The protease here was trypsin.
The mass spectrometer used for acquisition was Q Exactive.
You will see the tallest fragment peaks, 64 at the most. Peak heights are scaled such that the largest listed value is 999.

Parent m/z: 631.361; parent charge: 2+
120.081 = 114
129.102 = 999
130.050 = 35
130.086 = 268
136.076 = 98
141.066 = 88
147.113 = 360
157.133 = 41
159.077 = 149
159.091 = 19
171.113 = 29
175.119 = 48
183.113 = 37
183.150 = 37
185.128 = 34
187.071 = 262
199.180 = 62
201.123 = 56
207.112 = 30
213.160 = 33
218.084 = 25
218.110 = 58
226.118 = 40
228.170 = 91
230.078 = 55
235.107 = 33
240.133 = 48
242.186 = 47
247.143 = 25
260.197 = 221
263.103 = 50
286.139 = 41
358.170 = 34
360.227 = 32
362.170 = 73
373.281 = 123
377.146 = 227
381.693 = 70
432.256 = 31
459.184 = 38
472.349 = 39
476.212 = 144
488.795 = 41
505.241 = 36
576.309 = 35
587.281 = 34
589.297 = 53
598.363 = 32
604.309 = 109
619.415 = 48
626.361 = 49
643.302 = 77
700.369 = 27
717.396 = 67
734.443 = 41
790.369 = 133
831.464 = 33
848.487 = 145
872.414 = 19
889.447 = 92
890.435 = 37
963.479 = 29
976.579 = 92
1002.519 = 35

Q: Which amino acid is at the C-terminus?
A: It is lysine (K).

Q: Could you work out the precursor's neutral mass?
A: 1260.707 Da; that is (m/z − 1.00728) times 2.

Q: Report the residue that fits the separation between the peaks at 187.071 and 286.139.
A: The gap comes to 99.068. The residue that fits is valine (V), residue mass 99.068.

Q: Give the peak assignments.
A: Imm-F = 120.081, y1-H2O = 129.102, y1-NH3 = 130.086, y1 = 147.113, a2 = 159.077, b2 = 187.071, internal VL = 213.160, internal VK = 228.170, internal ND = 230.078, internal DF-CO = 235.107, y2-H2O = 242.186, internal FV = 247.143, y2 = 260.197, internal DF = 263.103, b3 = 286.139, internal KND = 358.170, internal FVL = 360.227, internal DFV = 362.170, y3 = 373.281, internal NDF = 377.146, y4 = 472.349, internal NDFV = 476.212, y8^2+ = 488.795, internal KNDF = 505.241, y5 = 619.415, b6 = 643.302, y6 = 734.443, b7 = 790.369, y7-NH3 = 831.464, y7 = 848.487, b8-NH3 = 872.414, b8 = 889.447, y8 = 976.579, b9 = 1002.519

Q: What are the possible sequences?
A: GEVKNDFVLLK
How sure: almost certain

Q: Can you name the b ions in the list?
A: b2, b3, b6, b7, b8 and b9.

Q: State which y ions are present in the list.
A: y1, y2, y3, y4, y5, y6, y7 and y8.

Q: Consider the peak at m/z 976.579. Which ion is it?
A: That peak, m/z 976.579, is y8: the last 8 residues (KNDFVLLK), charge 1+.

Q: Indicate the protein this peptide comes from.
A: Large ribosomal subunit protein uL3 (AA0117_g3073, A0A177D6A5, Alternaria alternata), residues 316 to 326; number of other genes with the same peptide: 1.